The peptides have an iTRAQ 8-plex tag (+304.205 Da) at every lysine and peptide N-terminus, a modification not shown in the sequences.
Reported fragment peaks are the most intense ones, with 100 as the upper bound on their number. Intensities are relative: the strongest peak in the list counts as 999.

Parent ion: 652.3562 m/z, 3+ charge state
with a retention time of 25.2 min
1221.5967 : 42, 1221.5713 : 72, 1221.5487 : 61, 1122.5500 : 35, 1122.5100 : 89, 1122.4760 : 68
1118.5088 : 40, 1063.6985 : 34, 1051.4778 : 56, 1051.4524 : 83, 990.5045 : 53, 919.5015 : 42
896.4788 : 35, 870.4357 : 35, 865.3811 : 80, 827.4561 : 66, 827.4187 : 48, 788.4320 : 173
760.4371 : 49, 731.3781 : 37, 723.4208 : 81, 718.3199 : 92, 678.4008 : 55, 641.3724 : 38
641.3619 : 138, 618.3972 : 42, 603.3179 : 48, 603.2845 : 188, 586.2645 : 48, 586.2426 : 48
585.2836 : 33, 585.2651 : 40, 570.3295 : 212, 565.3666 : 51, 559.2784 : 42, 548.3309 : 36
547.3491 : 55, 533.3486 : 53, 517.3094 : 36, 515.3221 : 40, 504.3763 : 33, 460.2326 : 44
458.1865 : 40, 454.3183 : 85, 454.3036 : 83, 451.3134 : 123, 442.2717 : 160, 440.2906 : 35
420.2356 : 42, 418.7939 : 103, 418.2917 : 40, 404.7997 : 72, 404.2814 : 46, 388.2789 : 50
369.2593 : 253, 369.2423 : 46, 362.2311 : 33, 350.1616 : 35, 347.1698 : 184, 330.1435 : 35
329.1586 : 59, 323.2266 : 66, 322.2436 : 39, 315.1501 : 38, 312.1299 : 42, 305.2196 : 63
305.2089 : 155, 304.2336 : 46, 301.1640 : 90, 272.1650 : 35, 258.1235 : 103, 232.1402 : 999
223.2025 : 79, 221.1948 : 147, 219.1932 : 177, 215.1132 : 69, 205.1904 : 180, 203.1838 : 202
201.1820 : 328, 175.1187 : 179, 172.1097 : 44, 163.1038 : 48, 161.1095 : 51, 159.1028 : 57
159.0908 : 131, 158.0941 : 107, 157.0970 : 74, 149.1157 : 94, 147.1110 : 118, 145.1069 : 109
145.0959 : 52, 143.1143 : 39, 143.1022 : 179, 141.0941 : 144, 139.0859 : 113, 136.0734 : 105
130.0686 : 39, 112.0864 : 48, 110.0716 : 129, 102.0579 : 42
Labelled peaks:
451.3134: y1
565.3666: y2
723.4208: y4
442.2717: b1
570.3295: b2
641.3724: b3
788.4320: b4
460.2326: b5²⁺
990.5045: b6
547.3491: y2-H2O
548.3309: y2-NH3
760.4371: a4
110.0716: imm. H
305.2089: whole tag
Interpretation: HQAFMAELASNK (90%)
Elemental formula: C72[13C]14H139N23[15N]2O24S
Precursor mass error: -4.5 ppm
Share of listed intensity explained: 15%
Bond coverage: 9 of 11
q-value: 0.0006
Protein's organism: Felis catus

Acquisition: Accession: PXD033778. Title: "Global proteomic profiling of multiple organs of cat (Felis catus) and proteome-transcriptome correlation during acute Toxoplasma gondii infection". Organism(s): Felis catus. Conditions of this sample: time: 7 days post-infection. Digestion: trypsin. Which instrument? TripleTOF 5600.